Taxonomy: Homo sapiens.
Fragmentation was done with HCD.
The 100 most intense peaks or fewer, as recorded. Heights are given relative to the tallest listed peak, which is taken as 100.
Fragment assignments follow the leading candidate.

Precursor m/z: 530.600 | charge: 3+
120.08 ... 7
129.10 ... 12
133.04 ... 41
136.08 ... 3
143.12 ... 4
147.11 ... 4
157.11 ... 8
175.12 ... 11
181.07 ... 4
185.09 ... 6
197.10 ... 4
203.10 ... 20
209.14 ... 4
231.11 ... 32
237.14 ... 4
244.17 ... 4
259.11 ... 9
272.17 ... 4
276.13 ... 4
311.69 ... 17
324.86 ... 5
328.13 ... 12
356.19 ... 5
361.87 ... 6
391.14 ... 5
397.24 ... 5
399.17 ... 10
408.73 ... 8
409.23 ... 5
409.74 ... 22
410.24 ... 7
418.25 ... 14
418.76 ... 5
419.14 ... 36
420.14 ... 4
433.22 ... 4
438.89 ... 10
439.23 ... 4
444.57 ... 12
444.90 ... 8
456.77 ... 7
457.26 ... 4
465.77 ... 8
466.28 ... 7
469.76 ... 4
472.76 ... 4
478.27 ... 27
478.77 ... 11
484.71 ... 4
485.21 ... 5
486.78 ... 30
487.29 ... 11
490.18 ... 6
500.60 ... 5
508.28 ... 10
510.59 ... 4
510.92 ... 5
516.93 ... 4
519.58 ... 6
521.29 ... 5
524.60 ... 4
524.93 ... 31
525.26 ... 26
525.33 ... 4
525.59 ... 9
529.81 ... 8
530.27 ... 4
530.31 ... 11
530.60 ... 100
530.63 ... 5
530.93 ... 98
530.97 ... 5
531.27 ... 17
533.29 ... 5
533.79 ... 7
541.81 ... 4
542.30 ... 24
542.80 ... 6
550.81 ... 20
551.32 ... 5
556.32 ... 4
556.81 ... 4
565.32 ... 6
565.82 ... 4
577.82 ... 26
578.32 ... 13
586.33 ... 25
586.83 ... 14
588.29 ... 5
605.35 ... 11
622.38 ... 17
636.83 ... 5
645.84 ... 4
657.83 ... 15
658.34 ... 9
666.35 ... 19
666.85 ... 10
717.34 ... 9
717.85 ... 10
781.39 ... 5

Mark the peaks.
530.60 is prec^3, 530.93 is prec^3+i, 133.04 is imm C(cam), 419.14 is b3, 231.11 is a2, 524.93 is prec-17^3, 486.78 is y8^2, 478.27 is y8-17^2, 525.26 is prec-17^3+i, 577.82 is y10-17^2, 586.33 is y10^2, 542.30 is y9-17^2, 409.74 is y7-17^2, 550.81 is y9^2, 666.35 is y11^2, 531.27 is prec^3+2i, 311.69 is y5^2, 622.38 is y5, 657.83 is y11-17^2, 586.83 is y10^2+i, 418.25 is y7^2, 578.32 is y10-17^2+i, 444.57 is y11^3, 605.35 is y5-17, 175.12 is y1, 487.29 is y8^2+i, 478.77 is y8-17^2+i, 666.85 is y11^2+i, 658.34 is y11-17^2+i, 259.11 is b2, 525.59 is prec-17^3+2i, 444.90 is y11^3+i, 157.11 is y1-18, 120.08 is imm F, 410.24 is y7-17^2+i, 542.80 is y9-17^2+i, 490.18 is b4, 418.76 is y7^2+i, 551.32 is y9^2+i, 391.14 is a3, 420.14 is b3+i, 272.17 is y2, 524.60 is prec-18^3, 525.33 is y4, 484.71 is b8^2

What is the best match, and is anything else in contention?
(pyro)-QFC(cam)AQHGRPPRPR
Assignment confidence: 99%